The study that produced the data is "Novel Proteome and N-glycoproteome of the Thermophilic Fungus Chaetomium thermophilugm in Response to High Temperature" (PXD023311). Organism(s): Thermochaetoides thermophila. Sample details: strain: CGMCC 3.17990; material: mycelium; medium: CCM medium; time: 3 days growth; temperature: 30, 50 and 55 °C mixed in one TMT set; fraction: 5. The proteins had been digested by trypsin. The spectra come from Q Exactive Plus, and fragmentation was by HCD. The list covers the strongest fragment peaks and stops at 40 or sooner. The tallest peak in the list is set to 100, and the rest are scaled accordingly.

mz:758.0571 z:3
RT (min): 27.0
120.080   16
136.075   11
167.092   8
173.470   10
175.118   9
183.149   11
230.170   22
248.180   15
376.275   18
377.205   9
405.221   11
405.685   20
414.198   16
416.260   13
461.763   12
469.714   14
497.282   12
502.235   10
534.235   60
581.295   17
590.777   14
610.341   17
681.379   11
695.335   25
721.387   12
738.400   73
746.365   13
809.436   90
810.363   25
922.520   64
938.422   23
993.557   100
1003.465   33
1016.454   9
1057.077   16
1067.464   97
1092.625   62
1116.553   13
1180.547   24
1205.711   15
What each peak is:
120.080	F immonium
175.118	y1+
230.170	whole tag
377.205	b1+
405.221	y8++
416.260	y4+
461.763	y9++
497.282	y10++
581.295	b3+
610.341	y5+
681.379	y6+
695.335	b4+
738.400	y7+
746.365	b5-CH4SO+
809.436	y8+
810.363	b5+
922.520	y9+
938.422	b6+
993.557	y10+
1003.465	b7-CH4SO+
1067.464	b7+
1092.625	y11+
1116.553	b8-CH4SO+
1180.547	b8+
1205.711	y12+
Interpretation: [TMT6plex]-M[Oxidation]GFNDQEIVALAGAH[Carbamidomethyl]ALGR (prob. 90%)
Calculated mass: 2271.1633 Da; Error: -6.1 ppm; Cleavages seen: 15 of 18; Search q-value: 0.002; From protein: Peroxidase (CTHT_0054130, G0SBM7); Precursor neutral mass: 2271.149 Da; Order taken from the database: G2-F3, A16-G18